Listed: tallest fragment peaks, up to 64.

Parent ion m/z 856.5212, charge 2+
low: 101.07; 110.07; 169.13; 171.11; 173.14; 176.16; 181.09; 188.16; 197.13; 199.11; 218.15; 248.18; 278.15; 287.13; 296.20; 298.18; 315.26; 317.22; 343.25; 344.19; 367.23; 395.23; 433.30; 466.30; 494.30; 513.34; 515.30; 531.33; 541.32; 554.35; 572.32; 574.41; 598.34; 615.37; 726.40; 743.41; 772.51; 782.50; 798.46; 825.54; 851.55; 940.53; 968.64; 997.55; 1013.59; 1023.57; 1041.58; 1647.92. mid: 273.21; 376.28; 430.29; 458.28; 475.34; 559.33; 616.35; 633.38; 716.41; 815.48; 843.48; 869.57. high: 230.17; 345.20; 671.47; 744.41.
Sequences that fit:
1) [TMT6plex]-DLTGQVPTPVVK[TMT6plex] - 99%
Mass error: -0.4 ppm
Backbone bonds with an ion: 11 of 11
From protein: Microtubule-associated protein 1B (MAP1B, P46821)
Location: 520-531
Measured neutral mass: 1711.028 Da
Fragment assignments: y1 = 376.28; y2 = 475.34; y3 = 574.41; y4 = 671.47; y5 = 772.51; y6 = 869.57; y7 = 968.64; b1 = 345.20; b2 = 458.28; b3 = 559.33; b4 = 616.35; b5 = 744.41; b6 = 843.48; b7 = 940.53; b8 = 1041.58; y6-H2O = 851.55; b3-H2O = 541.32; b4-H2O = 598.34; b5-H2O = 726.40; b8-H2O = 1023.57; a2 = 430.29; a3 = 531.33; a5 = 716.41; a6 = 815.48; a8 = 1013.59; internal-VP-CO = 169.13; internal-VP = 197.13; internal-PT = 199.11; internal-TGQ = 287.13; internal-PVV = 296.20; internal-VPT = 298.18; internal-VPTP = 395.23; internal-PTPVV = 494.30; tag ion = 230.17

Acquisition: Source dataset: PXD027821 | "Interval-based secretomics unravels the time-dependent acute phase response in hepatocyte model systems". Sample organism: Homo sapiens. Proteins were cut into peptides with trypsin. The instrument in this experiment was Q Exactive.